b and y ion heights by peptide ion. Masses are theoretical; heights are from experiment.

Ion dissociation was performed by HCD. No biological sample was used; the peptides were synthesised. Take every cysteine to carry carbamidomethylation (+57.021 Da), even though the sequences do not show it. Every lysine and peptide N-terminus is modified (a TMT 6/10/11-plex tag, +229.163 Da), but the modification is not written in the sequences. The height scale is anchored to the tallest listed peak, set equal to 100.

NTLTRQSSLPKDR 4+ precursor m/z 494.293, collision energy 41
175.119 100 y1
290.146 5 y2
344.213 18 b1
372.732 18 y4^2
408.250 16 b5^2
429.274 5 y5^2
445.261 59 b2
472.280 5 b6^2
472.790 13 y6^2
472.942 2 y10^3
510.637 1 y11^3
515.796 10 b7^2
516.306 29 y7^2
544.319 9 y12^3
558.345 29 b3
559.312 27 b8^2
562.342 6 b11^3
580.335 23 y8^2
600.684 41 b12^3
615.854 11 b9^2
658.386 3 y9^2
659.393 13 b4
664.380 2 b10^2
708.910 1 y10^2
744.457 9 y4
765.452 2 y11^2
815.976 3 y12^2
944.573 2 y6
1031.605 3 y7
1117.616 2 b8
1230.700 2 b9

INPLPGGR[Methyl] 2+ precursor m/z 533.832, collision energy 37
189.135 51 y1
246.156 4 y2
303.178 4 y3
343.254 75 b1
400.230 43 y4
457.297 100 b2
513.314 6 y5
554.350 15 b3
610.367 46 y6
667.434 39 b4
724.410 36 y7
821.508 3 b6
878.530 4 b7

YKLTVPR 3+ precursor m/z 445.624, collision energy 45
175.119 100 y1
272.172 82 y2
371.240 16 y3
375.749 81 b2^2
393.234 40 b1
432.291 56 b3^2
471.819 6 y6^2
472.288 28 y4
482.815 41 b4^2
532.349 3 b5^2
585.372 22 y5
863.576 5 b3

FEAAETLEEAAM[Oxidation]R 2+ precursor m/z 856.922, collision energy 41
175.119 86 y1
322.154 1 y2
377.239 62 b1
464.229 3 y4
506.281 100 b2
577.318 73 b3
593.271 2 y5
648.355 70 b4
777.398 99 b5
878.446 85 b6
991.530 29 b7
1120.572 38 b8
1249.615 20 b9
1320.652 9 b10
1391.689 4 b11

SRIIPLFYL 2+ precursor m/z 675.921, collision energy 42
132.102 8 y1
295.165 40 y2
317.202 4 b1
350.239 22 b4^2
398.766 97 b5^2
442.234 2 y3
455.308 100 b6^2
473.303 27 b2
528.842 42 b7^2
586.387 15 b3
610.374 3 b8^2
652.370 3 y5
699.471 23 b4
796.524 9 b5
909.608 47 b6
1034.640 2 y8
1056.677 22 b7

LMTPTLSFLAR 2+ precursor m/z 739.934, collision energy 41
175.119 89 y1
246.156 9 y2
343.254 100 b1
359.240 15 y3
474.295 57 b2
506.309 10 y4
575.342 64 b3
593.341 10 y5
706.425 8 y6
773.443 35 b5
807.472 6 y7
886.527 19 b6
904.525 55 y8
973.559 24 b7
1005.573 18 y9
1120.627 6 b8
1136.613 39 y10

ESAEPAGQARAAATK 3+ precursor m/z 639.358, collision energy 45
359.213 30 b1
376.276 25 y1
446.245 30 b2
477.323 20 y2
517.282 67 b3
548.361 22 y3
587.349 2 y10^2
613.820 5 b10^2
635.875 25 y11^2
646.325 100 b4
690.435 24 y5
720.376 2 b13^2
735.915 4 y13^2
743.377 9 b5
779.431 9 y14^2
814.414 13 b6
871.436 20 b7
999.494 6 b8
1070.532 5 b9
1102.653 2 y9
1173.690 4 y10
1270.743 12 y11

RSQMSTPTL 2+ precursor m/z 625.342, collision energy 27
132.102 3 y1
233.150 8 y2
330.202 100 y3
366.705 4 b4^2
386.271 2 b1
410.221 8 b5^2
431.250 10 y4
460.745 42 b6^2
509.271 9 b7^2
518.282 3 y5
559.795 84 b8^2
601.362 6 b3
732.402 6 b4
819.434 5 b5
920.482 49 b6
1118.583 2 b8

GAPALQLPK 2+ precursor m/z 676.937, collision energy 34
287.192 12 b1
358.229 52 b2
376.276 10 y1
455.282 2 b3
473.328 100 y2
498.326 9 y7^2
526.319 16 b4
533.845 1 y8^2
586.413 19 y3
639.403 18 b5
714.471 14 y4
767.461 38 b6
827.555 6 y5
880.545 29 b7
898.592 3 y6
977.598 1 b8
995.645 24 y7
1066.682 1 y8

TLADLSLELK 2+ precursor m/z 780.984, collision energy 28
331.218 20 b1
376.276 33 y1
444.302 24 b2
489.360 34 y2
515.339 17 b3
618.402 20 y3
630.366 100 b4
731.486 10 y4
743.450 17 b5
818.518 29 y5
830.482 18 b6
931.603 83 y6
943.566 14 b7
1046.630 20 y7
1072.609 26 b8
1117.667 20 y8
1185.693 14 b9
1230.751 23 y9

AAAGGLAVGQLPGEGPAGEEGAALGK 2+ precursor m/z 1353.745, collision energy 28
376.276 7 y1
433.297 14 y2
443.282 6 b3
546.381 11 y3
617.418 9 y4
670.409 14 b6
741.446 20 b7
745.477 12 y6
784.910 8 y15^2
840.514 46 b8
874.520 7 y7
897.536 8 b9
1025.594 31 b10
1060.584 8 y9
1138.678 100 b11
1285.695 25 y12
1421.795 15 b14
1568.812 68 y15
1681.896 11 y16

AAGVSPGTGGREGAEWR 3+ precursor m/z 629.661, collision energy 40
175.119 53 y1
301.207 25 b1
361.198 100 y2
372.244 15 b2
429.266 49 b3
452.225 1 y7^2
480.736 1 y8^2
490.241 3 y3
509.247 7 y9^2
528.334 51 b4
559.771 2 y10^2
561.278 3 y4
570.820 5 b11^2
615.366 52 b5
618.299 21 y5
635.341 1 b12^2
636.808 12 y12^2
663.852 3 b13^2
680.324 7 y13^2
699.370 7 b14^2
729.858 2 y14^2
747.342 14 y6
758.369 9 y15^2
763.892 34 b15^2
769.441 8 b7
793.887 12 y16^2
856.931 7 b16^2
870.488 2 b8
984.531 2 b10
1017.486 1 y9
1272.608 2 y12
1359.640 2 y13
1526.776 1 b15

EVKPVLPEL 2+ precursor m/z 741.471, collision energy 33
261.145 2 y2
358.197 29 y3
359.213 6 b1
456.800 1 b4^2
458.281 3 b2
471.281 4 y4
506.334 31 b5^2
562.368 7 y8^2
562.876 100 b6^2
611.402 4 b7^2
675.924 23 b8^2
815.539 7 b3
1011.660 6 b5
1024.660 1 y7
1123.729 2 y8
1124.744 13 b6